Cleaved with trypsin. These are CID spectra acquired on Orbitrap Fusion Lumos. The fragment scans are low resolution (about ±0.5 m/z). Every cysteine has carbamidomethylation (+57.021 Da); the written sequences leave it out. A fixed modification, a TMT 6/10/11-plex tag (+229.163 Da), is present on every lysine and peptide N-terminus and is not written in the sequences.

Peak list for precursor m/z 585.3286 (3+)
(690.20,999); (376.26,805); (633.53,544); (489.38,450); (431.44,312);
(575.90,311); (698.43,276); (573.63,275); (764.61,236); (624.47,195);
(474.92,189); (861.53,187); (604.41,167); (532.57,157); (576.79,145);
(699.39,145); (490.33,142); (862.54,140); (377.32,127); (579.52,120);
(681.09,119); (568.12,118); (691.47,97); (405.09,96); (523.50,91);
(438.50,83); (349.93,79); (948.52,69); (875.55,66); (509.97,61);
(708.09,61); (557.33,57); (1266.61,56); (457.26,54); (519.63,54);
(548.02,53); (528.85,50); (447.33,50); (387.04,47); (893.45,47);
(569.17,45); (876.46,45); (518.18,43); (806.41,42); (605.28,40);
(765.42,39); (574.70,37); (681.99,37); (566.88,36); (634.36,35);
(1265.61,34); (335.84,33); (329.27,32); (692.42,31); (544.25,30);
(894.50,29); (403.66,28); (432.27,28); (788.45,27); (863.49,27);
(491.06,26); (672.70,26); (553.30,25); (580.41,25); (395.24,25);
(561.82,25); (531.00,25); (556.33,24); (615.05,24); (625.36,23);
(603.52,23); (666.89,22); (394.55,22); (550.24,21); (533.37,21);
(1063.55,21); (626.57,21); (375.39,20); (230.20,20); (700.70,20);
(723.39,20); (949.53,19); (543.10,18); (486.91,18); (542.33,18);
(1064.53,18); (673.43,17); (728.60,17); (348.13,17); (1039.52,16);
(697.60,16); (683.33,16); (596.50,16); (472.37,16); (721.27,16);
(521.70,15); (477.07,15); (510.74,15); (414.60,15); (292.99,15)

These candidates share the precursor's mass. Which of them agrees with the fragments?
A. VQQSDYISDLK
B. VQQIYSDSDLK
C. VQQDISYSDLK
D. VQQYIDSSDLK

Answer: B
For the b and y ions, the match counts are 9 for A, 16 for B, 9 for C and 11 for D.

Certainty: confident
Fragment assignments: 329.27 b1 | 376.26 y1 | 377.32 y1 iso1 | 403.66 y5++ | 431.44 b5++ | 438.50 y6-H2O++ | 447.33 y6++ | 457.26 b2 | 474.92 b6++ | 489.38 y2 | 490.33 y2 iso1 | 523.50 b7-H2O++ | 528.85 y7++ | 532.57 b7++ | 557.33 a3 | 575.90 b8++ | 579.52 parent-H2O+++ | 604.41 y3 | 605.28 y3 iso1 | 624.47 b9-H2O++ | 633.53 b9++ | 681.09 b10-H2O++ | 690.20 b10++ | 691.47 y4 | 692.42 y4 iso1 | 698.43 b4 | 699.39 b4 iso1 | 788.45 y5-H2O | 806.41 y5 | 861.53 b5 | 893.45 y6 | 894.50 y6 iso1 | 948.52 b6 | 949.53 b6 iso1 | 1063.55 b7 | 1064.53 b7 iso1 | 1265.61 b9